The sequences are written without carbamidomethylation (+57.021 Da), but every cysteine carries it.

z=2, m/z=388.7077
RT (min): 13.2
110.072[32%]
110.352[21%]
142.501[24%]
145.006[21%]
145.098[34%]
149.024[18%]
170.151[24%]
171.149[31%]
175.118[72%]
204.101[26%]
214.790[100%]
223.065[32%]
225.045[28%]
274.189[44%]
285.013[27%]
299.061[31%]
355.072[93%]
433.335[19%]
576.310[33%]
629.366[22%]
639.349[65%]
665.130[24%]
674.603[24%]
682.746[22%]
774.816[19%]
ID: M(+15.99)GANIVR, 95%
Share of listed intensity explained: 16%
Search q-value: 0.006
Source protein: 6-phosphogluconate dehydrogenase (Decarboxylating) (gnd2, A0A2I7W5K9)
Species: Mycobacterium tuberculosis
Residues whose order the peaks leave open: G2-I5
Assigned peaks: y1 175.118; y2 274.189; y6 629.366

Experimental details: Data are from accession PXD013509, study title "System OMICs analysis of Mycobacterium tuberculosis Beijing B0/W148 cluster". The sample was sourced from Mycobacterium tuberculosis. Experimental condition: material: cells; medium: Middlebrook 7H9 with OADC; extract: whole-cell lysate, in-gel trypsin digest. Digestion enzyme: trypsin. The instrument used was Q Exactive.